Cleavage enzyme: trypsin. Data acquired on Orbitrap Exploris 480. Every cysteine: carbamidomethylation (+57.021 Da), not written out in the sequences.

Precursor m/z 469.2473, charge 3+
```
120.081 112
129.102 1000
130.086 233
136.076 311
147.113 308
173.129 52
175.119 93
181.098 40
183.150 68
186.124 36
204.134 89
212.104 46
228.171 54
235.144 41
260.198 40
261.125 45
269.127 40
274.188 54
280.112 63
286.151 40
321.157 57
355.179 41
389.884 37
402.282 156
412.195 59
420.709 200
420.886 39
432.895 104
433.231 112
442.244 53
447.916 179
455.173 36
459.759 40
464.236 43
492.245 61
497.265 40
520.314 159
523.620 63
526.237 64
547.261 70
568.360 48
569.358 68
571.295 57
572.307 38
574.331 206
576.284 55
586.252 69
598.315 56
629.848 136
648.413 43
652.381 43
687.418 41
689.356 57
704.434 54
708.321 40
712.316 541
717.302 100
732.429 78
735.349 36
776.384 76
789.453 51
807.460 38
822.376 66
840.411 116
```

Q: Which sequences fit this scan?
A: M(ox)PTQHFKPYLK, probability 0.99

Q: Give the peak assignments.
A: 120.081 [Imm-F] | 129.102 [y1-H2O] | 130.086 [y1-NH3] | 136.076 [Imm-Y] | 147.113 [y1] | 181.098 [b2-CH4SO] | 260.198 [y2] | 447.916 [precursor-CH4SO^3+] | 492.245 [b8^2+] | 520.314 [y4] | 547.261 [b5-CH4SO] | 629.848 [y10^2+] | 648.413 [y5]

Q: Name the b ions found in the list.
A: b8.

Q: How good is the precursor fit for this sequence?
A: Computed m/z 469.2481, giving -1.6 ppm error.

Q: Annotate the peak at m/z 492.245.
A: What appears at m/z 492.245 is b8^2+, namely the first 8 residues (MPTQHFKP), charge 2+.

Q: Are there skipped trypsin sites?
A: Zero missed sites.